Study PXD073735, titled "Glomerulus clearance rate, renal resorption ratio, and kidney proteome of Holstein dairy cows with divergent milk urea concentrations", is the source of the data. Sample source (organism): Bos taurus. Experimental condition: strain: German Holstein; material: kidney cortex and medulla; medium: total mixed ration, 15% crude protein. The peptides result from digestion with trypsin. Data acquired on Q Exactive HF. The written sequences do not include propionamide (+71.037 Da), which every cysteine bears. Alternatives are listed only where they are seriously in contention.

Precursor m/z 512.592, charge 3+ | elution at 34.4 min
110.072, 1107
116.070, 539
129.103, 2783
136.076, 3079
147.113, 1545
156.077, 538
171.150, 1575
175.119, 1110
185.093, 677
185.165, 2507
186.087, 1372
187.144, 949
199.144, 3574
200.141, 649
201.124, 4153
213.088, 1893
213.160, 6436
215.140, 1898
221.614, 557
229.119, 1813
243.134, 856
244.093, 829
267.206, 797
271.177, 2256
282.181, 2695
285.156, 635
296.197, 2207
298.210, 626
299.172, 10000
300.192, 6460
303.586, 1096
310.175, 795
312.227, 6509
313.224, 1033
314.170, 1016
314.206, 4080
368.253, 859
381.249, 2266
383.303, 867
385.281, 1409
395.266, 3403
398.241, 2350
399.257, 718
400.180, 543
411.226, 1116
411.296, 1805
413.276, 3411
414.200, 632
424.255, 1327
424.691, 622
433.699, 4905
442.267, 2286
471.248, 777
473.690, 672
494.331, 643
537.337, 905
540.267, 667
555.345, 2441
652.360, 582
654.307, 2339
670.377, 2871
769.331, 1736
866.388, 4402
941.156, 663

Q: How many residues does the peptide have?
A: Number of residues: 13.

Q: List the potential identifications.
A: KALELDPDNETYK
Conf.: very high, 99%

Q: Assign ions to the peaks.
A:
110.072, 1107 [n/a]
116.070, 539 [n/a]
129.103, 2783 [y1-H2O]
136.076, 3079 [imm(Y)]
147.113, 1545 [y1]
156.077, 538 [n/a]
171.150, 1575 [n/a]
175.119, 1110 [n/a]
185.093, 677 [n/a]
185.165, 2507 [n/a]
186.087, 1372 [n/a]
187.144, 949 [n/a]
199.144, 3574 [n/a]
200.141, 649 [b2]
201.124, 4153 [n/a]
213.088, 1893 [n/a]
213.160, 6436 [n/a]
215.140, 1898 [n/a]
221.614, 557 [n/a]
229.119, 1813 [n/a]
243.134, 856 [n/a]
244.093, 829 [n/a]
267.206, 797 [n/a]
271.177, 2256 [n/a]
282.181, 2695 [n/a]
285.156, 635 [n/a]
296.197, 2207 [b3-NH3]
298.210, 626 [n/a]
299.172, 10000 [n/a]
300.192, 6460 [n/a]
303.586, 1096 [n/a]
310.175, 795 [y2]
312.227, 6509 [n/a]
313.224, 1033 [b3]
314.170, 1016 [int. ALE]
314.206, 4080 [n/a]
368.253, 859 [n/a]
381.249, 2266 [n/a]
383.303, 867 [n/a]
385.281, 1409 [n/a]
395.266, 3403 [n/a]
398.241, 2350 [n/a]
399.257, 718 [n/a]
400.180, 543 [n/a]
411.226, 1116 [y3]
411.296, 1805 [n/a]
413.276, 3411 [n/a]
414.200, 632 [n/a]
424.255, 1327 [b4-H2O]
424.691, 622 [y7-H2O^2+]
433.699, 4905 [y7^2+]
442.267, 2286 [b4]
471.248, 777 [int. LELD]
473.690, 672 [n/a]
494.331, 643 [n/a]
537.337, 905 [b5-H2O]
540.267, 667 [y4]
555.345, 2441 [b5]
652.360, 582 [b6-H2O]
654.307, 2339 [y5]
670.377, 2871 [b6]
769.331, 1736 [y6]
866.388, 4402 [y7]
941.156, 663 [n/a]

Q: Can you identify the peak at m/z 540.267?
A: Peak at m/z 540.267, assigned y4: the last 4 residues (ETYK), charge 1+.

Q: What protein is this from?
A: Small glutamine-rich tetratricopeptide repeat-containing protein alpha (SGTA, Q32LM2), residues 184 to 196.

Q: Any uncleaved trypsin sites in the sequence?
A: Missed sites: 1, after K1.

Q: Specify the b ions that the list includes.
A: b2, b3, b4, b5 and b6.